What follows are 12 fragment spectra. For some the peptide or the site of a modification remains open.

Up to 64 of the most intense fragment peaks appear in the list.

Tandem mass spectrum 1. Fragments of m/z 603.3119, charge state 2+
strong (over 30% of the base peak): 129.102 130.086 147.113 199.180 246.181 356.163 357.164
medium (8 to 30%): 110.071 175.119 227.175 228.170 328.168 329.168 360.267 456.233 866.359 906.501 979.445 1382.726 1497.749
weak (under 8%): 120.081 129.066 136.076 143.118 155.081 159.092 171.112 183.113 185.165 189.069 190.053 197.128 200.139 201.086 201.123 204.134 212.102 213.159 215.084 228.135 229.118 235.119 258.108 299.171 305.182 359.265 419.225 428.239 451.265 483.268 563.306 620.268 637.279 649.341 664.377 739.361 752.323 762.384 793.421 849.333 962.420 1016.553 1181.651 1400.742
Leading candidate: ILLNDW[Dioxidation]NTGK (prob. 0.90)
Peak annotations:
147.113,y1
204.134,y2
305.182,y3
419.225,y4
752.323,y6
866.359,y7
979.445,y8
227.175,b2
129.102,y1-H2O
130.086,y1-NH3
620.268,y5-NH3
849.333,y7-NH3
962.420,y8-NH3
199.180,a2
159.092,immonium W

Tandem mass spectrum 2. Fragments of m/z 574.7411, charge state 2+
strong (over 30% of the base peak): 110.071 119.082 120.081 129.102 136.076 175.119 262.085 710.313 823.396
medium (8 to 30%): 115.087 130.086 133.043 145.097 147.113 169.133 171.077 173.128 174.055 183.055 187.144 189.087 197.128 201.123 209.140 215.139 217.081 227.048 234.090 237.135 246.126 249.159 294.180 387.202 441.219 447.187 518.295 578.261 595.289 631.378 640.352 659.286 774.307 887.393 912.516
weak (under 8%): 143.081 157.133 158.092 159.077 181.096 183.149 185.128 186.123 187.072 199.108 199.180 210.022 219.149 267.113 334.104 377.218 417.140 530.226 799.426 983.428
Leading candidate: TC[Carbamidomethyl]LDW[Dioxidation]M[Oxidation]FK (prob. 0.90)
Peak annotations:
147.113,y1
294.180,y2
441.219,y3
659.286,y4
774.307,y5
887.393,y6
262.085,b2
129.102,y1-H2O
130.086,y1-NH3
377.218,y3-CH4SO
595.289,y4-CH4SO
710.313,y5-CH4SO
823.396,y6-CH4SO
983.428,y7-CH4SO
234.090,a2
447.187,internal-LDW[Dioxidation]
120.081,immonium F
133.043,immonium C(cam)

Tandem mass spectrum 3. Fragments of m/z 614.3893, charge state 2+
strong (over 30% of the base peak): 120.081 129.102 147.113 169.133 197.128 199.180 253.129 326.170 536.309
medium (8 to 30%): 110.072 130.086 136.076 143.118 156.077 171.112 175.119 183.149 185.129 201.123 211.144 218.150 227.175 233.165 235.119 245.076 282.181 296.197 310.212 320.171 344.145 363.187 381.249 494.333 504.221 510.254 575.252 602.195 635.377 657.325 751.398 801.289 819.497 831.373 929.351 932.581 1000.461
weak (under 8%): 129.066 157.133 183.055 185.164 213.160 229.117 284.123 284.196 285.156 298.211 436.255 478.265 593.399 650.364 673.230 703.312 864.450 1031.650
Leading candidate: VPVLALVP[Oxidation]LYK (prob. 0.40)
Peak annotations:
147.113,y1
536.309,y4
635.377,y5
819.497,y7
932.581,y8
1031.650,y9
197.128,b2
296.197,b3
593.399,b6
129.102,y1-H2O
130.086,y1-NH3
169.133,a2
284.196,internal-VLA
298.211,internal-LAL
310.212,internal-PVL
381.249,internal-PVLA
494.333,internal-PVLAL
136.076,immonium Y

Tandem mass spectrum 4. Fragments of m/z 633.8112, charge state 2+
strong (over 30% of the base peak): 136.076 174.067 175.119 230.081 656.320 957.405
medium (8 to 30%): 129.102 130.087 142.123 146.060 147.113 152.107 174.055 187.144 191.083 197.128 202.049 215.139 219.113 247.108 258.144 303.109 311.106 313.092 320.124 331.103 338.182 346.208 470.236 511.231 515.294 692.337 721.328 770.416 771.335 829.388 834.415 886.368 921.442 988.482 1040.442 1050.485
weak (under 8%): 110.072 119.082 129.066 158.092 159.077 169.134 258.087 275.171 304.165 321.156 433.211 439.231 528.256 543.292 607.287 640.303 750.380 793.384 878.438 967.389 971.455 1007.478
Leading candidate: LTW[Dioxidation]LNNM[Oxidation]AQK (prob. 0.40)
Peak annotations:
147.113,y1
275.171,y2
346.208,y3
607.287,y5
721.328,y6
834.415,y7
215.139,b2
433.211,b3
129.102,y1-H2O
130.087,y1-NH3
258.144,y2-NH3
543.292,y5-CH4SO
770.416,y7-CH4SO
988.482,y8-CH4SO
197.128,b2-H2O
187.144,a2

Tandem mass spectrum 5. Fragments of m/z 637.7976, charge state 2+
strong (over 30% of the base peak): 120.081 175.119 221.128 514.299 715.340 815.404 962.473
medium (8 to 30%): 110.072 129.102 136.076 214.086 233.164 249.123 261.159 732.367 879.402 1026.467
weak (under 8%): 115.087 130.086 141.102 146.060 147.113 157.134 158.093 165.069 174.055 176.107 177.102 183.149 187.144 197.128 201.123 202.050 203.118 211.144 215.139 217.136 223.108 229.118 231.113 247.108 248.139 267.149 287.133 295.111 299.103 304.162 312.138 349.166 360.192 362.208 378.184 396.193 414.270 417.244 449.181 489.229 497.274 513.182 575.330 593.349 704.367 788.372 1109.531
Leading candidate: TFFM[Oxidation]W[Dioxidation]PIER (prob. 0.90)
Peak annotations:
175.119,y1
304.162,y2
417.244,y3
514.299,y4
732.367,y5
879.402,y6
1026.467,y7
249.123,b2
396.193,b3
158.093,y1-NH3
287.133,y2-NH3
497.274,y4-NH3
715.340,y5-NH3
815.404,y6-CH4SO
962.473,y7-CH4SO
231.113,b2-H2O
378.184,b3-H2O
221.128,a2
183.149,internal-PI-CO
211.144,internal-PI
295.111,internal-FM[Oxidation]
513.182,internal-FM[Oxidation]W[Dioxidation]
120.081,immonium F

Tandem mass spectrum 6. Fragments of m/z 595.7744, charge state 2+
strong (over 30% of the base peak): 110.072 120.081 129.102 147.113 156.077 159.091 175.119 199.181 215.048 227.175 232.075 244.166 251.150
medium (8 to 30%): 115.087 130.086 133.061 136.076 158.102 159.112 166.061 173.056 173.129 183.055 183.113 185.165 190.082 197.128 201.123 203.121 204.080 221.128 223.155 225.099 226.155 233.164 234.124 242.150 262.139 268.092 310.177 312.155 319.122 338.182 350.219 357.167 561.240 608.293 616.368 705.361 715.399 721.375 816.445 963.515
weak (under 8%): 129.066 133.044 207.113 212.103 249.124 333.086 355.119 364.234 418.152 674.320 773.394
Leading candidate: AC[Carbamidomethyl]WVLHSFGN (prob. 0.85)
Peak annotations:
133.061,y1
190.082,y2
561.240,y5
674.320,y6
773.394,y7
232.075,b2
418.152,b3
173.056,y2-NH3
204.080,a2
338.182,internal-LHS
350.219,internal-VLH
110.072,immonium H
120.081,immonium F
133.044,immonium C(cam)
159.091,immonium W

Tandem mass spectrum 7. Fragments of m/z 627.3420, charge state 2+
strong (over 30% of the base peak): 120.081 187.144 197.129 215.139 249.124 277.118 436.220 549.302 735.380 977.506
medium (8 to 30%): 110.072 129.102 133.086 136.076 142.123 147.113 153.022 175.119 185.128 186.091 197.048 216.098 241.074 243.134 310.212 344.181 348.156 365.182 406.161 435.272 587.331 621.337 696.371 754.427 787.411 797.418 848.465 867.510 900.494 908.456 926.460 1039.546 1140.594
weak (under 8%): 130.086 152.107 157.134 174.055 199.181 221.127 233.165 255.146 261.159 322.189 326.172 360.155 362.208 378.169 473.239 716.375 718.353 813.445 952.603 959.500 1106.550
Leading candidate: ITLETFLAW[Dioxidation]K (prob. 0.90)
Peak annotations:
147.113,y1
365.182,y2
436.220,y3
549.302,y4
696.371,y5
797.418,y6
926.460,y7
1039.546,y8
1140.594,y9
215.139,b2
129.102,y1-H2O
130.086,y1-NH3
348.156,y2-NH3
908.456,y7-H2O
197.129,b2-H2O
310.212,b3-H2O
187.144,a2
157.134,internal-LA-CO
185.128,internal-LA
221.127,internal-TF-CO
233.165,internal-FL-CO
243.134,internal-LE
249.124,internal-TF
261.159,internal-FL
326.172,internal-TLE-H2O
344.181,internal-TLE
360.155,internal-ETF-H2O
362.208,internal-TFL
378.169,internal-ETF
120.081,immonium F

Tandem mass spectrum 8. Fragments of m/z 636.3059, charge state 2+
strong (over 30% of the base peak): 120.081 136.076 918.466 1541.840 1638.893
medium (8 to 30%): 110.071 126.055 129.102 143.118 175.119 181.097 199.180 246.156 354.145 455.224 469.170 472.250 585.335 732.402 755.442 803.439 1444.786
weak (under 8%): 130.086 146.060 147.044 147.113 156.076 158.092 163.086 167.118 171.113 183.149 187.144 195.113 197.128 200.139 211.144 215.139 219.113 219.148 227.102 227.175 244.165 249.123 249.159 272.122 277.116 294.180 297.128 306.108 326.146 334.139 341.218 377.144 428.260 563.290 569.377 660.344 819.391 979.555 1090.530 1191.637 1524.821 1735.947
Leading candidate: YW[Trp->Kynurenin]DAFLPEAR (prob. 0.90)
Peak annotations:
175.119,y1
246.156,y2
472.250,y4
585.335,y5
732.402,y6
803.439,y7
918.466,y8
354.145,b2
469.170,b3
158.092,y1-NH3
455.224,y4-NH3
1090.530,y9-H2O
326.146,a2
183.149,internal-LP-CO
211.144,internal-LP
219.113,internal-AF
227.102,internal-PE
306.108,internal-W[Trp->Kynurenin]D
334.139,internal-DAF
377.144,internal-W[Trp->Kynurenin]DA
120.081,immonium F
136.076,immonium Y

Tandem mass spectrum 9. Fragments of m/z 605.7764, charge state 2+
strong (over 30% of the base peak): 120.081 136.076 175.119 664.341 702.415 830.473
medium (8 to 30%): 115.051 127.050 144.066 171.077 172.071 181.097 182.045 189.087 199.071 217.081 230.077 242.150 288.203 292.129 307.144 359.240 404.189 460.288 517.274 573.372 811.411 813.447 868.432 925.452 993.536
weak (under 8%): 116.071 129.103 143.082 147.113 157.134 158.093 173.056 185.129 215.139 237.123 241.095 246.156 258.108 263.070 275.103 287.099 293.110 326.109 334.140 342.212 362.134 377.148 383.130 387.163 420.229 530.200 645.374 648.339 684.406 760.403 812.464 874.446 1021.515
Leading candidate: DM[Oxidation]EAVDLLC[Carbamidomethyl]K at M+1 (prob. 0.30)
Peak annotations:
147.113,y1
307.144,y2
420.229,y3
648.339,y5
263.070,b2
129.103,y1-H2O
199.071,b2-CH4SO

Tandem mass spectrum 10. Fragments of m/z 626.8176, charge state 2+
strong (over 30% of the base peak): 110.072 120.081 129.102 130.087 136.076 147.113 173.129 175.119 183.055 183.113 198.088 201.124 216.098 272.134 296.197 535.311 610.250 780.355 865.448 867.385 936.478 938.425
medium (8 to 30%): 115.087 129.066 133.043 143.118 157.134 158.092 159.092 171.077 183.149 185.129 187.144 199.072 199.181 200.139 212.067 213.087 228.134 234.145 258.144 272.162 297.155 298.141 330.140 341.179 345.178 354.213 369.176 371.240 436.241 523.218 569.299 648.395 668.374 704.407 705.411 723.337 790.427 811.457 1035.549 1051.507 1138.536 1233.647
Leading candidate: LSLASGISC[Carbamidomethyl]ESK at M+1 (prob. 0.99)
Peak annotations:
147.113,y1
234.145,y2
523.218,y4
610.250,y5
723.337,y6
780.355,y7
867.385,y8
938.425,y9
1051.507,y10
1138.536,y11
201.124,b2
129.102,y1-H2O
130.087,y1-NH3
345.178,y3-H2O
183.113,b2-H2O
296.197,b3-H2O
173.129,a2
198.088,internal-ASG-H2O
216.098,internal-ASG
258.144,internal-SGI
272.162,internal-SLA
133.043,immonium C(cam)

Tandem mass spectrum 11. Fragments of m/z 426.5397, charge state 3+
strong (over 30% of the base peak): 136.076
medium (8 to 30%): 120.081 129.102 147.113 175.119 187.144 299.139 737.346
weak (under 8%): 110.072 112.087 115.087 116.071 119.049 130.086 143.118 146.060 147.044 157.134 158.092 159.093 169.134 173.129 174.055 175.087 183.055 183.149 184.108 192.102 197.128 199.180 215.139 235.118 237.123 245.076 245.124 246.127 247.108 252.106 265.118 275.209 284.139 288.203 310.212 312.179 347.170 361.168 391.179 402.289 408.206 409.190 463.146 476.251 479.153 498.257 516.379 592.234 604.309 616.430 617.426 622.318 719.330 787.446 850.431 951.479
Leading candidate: YYTIDEW[Dioxidation]KK (prob. 0.90)
Peak annotations:
147.113,y1
275.209,y2
622.318,y4
737.346,y5
850.431,y6
951.479,y7
129.102,y1-H2O
130.086,y1-NH3
604.309,y4-H2O
719.330,y5-H2O
299.139,a2
187.144,internal-TI-CO
197.128,internal-TI-H2O
215.139,internal-TI
237.123,internal-YT-CO
245.076,internal-DE
247.108,internal-YT-H2O
265.118,internal-YT
347.170,internal-W[Dioxidation]K
463.146,internal-DEW[Dioxidation]
136.076,immonium Y
159.093,immonium W

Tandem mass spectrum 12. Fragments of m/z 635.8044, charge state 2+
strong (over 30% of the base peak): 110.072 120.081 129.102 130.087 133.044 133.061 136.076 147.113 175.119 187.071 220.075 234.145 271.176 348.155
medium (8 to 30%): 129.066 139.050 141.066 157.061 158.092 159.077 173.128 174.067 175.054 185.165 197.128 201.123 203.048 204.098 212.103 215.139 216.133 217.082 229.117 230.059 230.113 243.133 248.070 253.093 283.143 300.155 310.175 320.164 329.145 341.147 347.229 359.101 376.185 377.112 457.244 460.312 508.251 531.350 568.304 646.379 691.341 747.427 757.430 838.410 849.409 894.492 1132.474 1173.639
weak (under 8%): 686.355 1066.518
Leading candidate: C[Carbamidomethyl]SEFTN[Deamidated]AIISK (prob. 0.99)
Peak annotations:
147.113,y1
234.145,y2
347.229,y3
460.312,y4
531.350,y5
646.379,y6
747.427,y7
894.492,y8
248.070,b2
377.112,b3
129.102,y1-H2O
130.087,y1-NH3
216.133,y2-H2O
230.059,b2-H2O
359.101,b3-H2O
133.044,a1
220.075,a2
300.155,internal-N[Deamidated]AI
120.081,immonium F

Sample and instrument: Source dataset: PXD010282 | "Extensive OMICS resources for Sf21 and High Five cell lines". The study's record names Spodoptera frugiperda and Trichoplusia ni. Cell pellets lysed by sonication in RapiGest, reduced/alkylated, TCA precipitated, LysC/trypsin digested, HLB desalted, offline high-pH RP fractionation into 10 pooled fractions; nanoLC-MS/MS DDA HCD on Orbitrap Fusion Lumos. The protease used was trypsin. Where isotope peaks gave a fragment's charge, it was converted to its singly charged m/z.